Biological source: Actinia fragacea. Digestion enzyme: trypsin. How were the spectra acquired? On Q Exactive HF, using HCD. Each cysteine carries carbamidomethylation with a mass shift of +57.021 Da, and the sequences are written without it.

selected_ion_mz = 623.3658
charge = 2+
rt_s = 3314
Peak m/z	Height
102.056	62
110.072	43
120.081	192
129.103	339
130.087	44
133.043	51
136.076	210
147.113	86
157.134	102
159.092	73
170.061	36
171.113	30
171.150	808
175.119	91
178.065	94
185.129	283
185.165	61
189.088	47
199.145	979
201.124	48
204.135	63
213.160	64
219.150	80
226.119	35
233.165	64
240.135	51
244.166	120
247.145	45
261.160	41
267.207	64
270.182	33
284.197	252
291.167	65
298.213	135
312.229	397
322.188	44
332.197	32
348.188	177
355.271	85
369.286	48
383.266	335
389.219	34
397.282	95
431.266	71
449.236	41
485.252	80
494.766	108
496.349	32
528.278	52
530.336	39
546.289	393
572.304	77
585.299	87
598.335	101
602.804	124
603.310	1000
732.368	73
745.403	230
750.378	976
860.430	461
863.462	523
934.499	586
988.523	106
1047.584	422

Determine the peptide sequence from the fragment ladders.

The precursor ion at m/z 623.3658 carries charge 2+, so its neutral mass is 1244.717 Da.

Reading from the C-terminal end, the y series starts at water plus a proton (19.018):
y1 147.113: +128.095 = K
y2 204.135: +57.022 = G
y3 291.167: +87.032 = S
y4 348.188: +57.021 = G
y5 449.236: +101.048 = T
y6 546.289: +97.053 = P
y7 603.310: +57.021 = G
y8 750.378: +147.068 = F
y9 863.462: +113.084 = L/I
y10 934.499: +71.037 = A
y11 1047.584: +113.085 = L/I
The whole peptide (MH+) lies 198.14 above the last y ion, matching tentatively V + V

b ions: N-terminus first, starting mass one proton (1.007):
b2 199.145: +198.138 = tentatively V + V
b3 312.229: +113.084 = L/I
b4 383.266: +71.037 = A
b5 496.349: +113.083 = L/I

Result: [gap 198.138]LALFGPTGSGK, incomplete where a mass is shown. L = Leu or Ile.

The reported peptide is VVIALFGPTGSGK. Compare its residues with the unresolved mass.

Gap 198.138 -> VV (198.137)
The whole peptide comes to 1244.713 Da, against 1244.717 measured.

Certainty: 99%
Peaks accounted for:
imm. F: 120.081
y1-H2O: 129.103
y1-NH3: 130.087
y1: 147.113
IA-CO internal: 157.134
a2: 171.150
IA internal: 185.129
VI-CO internal: 185.165
b2: 199.145
y2: 204.135
VI internal: 213.160
LF-CO internal: 233.165
LF internal: 261.160
VIA internal: 284.197
y3: 291.167
IAL internal: 298.213
b3: 312.229
ALF internal: 332.197
y4: 348.188
a4: 355.271
b4: 383.266
ALFG internal: 389.219
VIAL internal: 397.282
y5: 449.236
b5: 496.349
y6-H2O: 528.278
y6: 546.289
y7-H2O: 585.299
y7: 603.310
y8-H2O: 732.368
y8: 750.378
y9: 863.462
y10: 934.499
y11: 1047.584